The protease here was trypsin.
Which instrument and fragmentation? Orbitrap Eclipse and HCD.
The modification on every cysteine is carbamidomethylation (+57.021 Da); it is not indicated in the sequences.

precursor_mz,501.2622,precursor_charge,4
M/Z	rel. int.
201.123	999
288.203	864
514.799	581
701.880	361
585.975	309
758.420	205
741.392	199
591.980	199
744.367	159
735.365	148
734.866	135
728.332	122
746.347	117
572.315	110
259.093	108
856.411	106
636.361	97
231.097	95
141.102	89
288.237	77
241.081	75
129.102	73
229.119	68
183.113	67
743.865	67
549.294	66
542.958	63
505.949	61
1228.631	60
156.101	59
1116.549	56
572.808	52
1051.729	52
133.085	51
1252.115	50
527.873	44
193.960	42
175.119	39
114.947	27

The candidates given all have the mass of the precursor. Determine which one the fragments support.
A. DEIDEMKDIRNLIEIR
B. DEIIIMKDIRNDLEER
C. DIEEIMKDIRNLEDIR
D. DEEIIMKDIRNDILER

The peptide is DIEEIMKDIRNLEDIR (C). For the b and y ions, the match counts are 2 for A, 1 for B, 10 for C and 7 for D.

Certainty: very high
Assignments:
175.119	y_1
201.123	a_2
229.119	b_2
231.097	EE-CO internal
241.081	EE-H2O internal
259.093	EE internal
288.203	y_2
505.949	y_12 3+
514.799	y_8 2+
572.315	y_9 2+
591.980	y_14 3+
636.361	y_10 2+
701.880	y_11 2+
741.392	y_6-H2O
758.420	y_12 2+